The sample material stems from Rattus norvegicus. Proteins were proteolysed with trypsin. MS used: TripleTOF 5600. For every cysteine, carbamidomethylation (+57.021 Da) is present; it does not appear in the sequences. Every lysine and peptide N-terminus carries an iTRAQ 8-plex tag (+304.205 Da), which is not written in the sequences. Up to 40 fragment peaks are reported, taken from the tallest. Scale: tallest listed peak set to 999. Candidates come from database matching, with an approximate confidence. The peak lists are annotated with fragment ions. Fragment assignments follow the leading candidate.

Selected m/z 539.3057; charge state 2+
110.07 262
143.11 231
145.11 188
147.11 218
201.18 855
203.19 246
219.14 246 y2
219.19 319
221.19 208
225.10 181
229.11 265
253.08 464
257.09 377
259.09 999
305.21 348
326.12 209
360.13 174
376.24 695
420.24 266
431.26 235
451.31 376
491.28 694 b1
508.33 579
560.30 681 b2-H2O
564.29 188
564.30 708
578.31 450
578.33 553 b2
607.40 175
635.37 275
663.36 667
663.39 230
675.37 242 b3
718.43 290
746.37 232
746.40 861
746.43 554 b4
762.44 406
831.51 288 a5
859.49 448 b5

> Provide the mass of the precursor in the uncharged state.
Using (m/z − 1.00728) × 2, the mass is 1076.597 Da.

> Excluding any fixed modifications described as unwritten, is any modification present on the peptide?
None.

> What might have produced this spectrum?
{"WSPAIIS": "98%"}